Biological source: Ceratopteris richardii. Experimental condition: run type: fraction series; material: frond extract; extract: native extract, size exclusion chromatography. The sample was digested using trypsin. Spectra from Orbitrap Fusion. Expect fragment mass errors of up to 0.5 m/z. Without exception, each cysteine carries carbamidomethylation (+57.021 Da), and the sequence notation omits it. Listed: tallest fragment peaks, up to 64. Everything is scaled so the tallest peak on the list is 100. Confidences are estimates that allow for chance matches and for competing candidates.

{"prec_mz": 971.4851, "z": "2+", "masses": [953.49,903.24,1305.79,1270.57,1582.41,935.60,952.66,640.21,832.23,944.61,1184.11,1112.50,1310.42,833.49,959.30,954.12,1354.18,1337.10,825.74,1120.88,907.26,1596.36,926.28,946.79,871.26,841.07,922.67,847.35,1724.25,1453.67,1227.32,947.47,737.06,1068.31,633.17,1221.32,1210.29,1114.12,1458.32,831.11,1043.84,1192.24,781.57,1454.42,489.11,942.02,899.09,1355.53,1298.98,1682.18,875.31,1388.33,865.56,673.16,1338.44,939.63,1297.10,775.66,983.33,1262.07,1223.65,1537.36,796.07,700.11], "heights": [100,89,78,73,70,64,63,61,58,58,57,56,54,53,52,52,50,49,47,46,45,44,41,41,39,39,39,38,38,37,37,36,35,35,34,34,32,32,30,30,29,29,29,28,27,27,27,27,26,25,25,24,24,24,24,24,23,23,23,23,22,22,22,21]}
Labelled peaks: 489.11 (b4), 633.17 (y6), 841.07 (y15++), 959.30 (b8), 983.33 (y9), 1112.50 (y10), 1192.24 (b10-H2O), 1210.29 (b10), 1354.18 (y12), 1453.67 (y13), 1582.41 (y14), 1596.36 (b14)
Rank 1: FLVEVQNEHNVSEAQAK (98%)
Molecular formula: C84H132N24O29; Monoisotopic mass: 1940.9592 Da; Neutral mass: 1940.956 Da; Order taken from the database: F1-L2, Q6-N7, H9-N10, S12-A14, Q15-K17